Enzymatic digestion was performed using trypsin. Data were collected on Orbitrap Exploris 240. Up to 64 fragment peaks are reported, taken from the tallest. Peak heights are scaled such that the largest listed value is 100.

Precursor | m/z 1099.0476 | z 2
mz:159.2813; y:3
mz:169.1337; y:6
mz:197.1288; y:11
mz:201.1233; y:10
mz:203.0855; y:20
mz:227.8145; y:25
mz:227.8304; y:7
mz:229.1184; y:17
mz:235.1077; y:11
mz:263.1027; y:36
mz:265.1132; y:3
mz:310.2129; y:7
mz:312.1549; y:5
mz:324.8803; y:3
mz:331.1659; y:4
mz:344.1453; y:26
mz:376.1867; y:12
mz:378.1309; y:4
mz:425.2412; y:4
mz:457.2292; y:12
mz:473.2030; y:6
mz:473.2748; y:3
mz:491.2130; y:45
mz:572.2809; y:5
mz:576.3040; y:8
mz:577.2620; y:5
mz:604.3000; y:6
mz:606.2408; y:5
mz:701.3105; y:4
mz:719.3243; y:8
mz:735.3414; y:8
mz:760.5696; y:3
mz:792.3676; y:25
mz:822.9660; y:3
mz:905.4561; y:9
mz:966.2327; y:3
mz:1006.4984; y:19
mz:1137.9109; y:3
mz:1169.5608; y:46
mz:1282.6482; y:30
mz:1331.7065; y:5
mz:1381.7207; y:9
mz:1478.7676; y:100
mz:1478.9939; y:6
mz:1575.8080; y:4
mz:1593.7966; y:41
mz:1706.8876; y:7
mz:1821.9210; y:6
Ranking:
* FDLDIDPVIYTLGYSYRF, 99%
Matched intensity: 84%
Backbone bonds with an ion: 13 of 17
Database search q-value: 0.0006
Measured neutral mass: 2196.081 Da
Order not fixed by the main ion series: F1-D2, S15-F18
Matched peaks: int(PV-CO) (169.1337) | int(PV) (197.1288) | int(DL-CO) (201.1233) | int(DL) (229.1184) | a2 (235.1077) | b2 (263.1027) | int(PVI) (310.2129) | int(DPV) (312.1549) | int(DLD) (344.1453) | b3 (376.1867) | int(IDPV) (425.2412) | int(DLDI) (457.2292) | b4-H2O (473.2030) | int(PVIY) (473.2748) | b4 (491.2130) | y4 (572.2809) | a5 (576.3040) | b5 (604.3000) | b6-H2O (701.3105) | b6 (719.3243) | y5 (735.3414) | y6 (792.3676) | y7 (905.4561) | y8 (1006.4984) | y9 (1169.5608) | y10 (1282.6482) | y11 (1381.7207) | y12 (1478.7676) | y13 (1593.7966) | y14 (1706.8876) | y15 (1821.9210)